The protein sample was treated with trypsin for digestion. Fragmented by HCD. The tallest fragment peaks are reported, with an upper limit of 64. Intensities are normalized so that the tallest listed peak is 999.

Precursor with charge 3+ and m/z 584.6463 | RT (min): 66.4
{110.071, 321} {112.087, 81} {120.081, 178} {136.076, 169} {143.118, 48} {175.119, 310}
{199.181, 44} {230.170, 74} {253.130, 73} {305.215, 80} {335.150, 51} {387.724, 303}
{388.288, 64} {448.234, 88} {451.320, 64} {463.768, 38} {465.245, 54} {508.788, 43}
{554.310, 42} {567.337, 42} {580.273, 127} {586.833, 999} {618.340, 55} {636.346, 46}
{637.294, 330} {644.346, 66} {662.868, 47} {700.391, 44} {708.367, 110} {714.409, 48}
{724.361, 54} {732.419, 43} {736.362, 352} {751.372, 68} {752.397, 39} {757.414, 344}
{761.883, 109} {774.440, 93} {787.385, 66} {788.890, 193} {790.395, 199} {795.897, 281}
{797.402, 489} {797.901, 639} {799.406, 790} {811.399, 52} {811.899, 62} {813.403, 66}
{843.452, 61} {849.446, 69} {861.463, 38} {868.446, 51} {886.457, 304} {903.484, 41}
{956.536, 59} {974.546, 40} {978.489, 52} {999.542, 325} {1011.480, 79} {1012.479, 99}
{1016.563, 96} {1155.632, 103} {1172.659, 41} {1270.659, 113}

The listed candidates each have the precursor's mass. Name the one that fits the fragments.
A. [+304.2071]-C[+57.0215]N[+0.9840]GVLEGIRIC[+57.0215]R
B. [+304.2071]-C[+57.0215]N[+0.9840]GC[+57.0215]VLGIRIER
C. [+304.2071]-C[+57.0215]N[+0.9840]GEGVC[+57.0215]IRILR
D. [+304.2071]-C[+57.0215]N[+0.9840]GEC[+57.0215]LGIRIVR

A, [+304.2071]-C[+57.0215]N[+0.9840]GVLEGIRIC[+57.0215]R.

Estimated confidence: 0.99
Labelled peaks:
- 586.833: y10++
- 736.362: b4
- 757.414: y6-NH3
- 637.294: b3
- 999.542: y8-NH3
- 175.119: y1
- 886.457: y7-NH3
- 387.724: y6++
- 580.273: b2
- 1270.659: y11-NH3
- 708.367: a4
- 1155.632: y10-NH3
- 1016.563: y8
- 774.440: y6
- 448.234: y3
- 112.087: immonium R-NH3
- 305.215: cleaved tag
- 849.446: b5
- 644.346: y11++
- 465.245: b1
- 978.489: b6
- 335.150: y2
- 700.391: y5-NH3
- 508.788: y8++
- 903.484: y7
- 1172.659: y10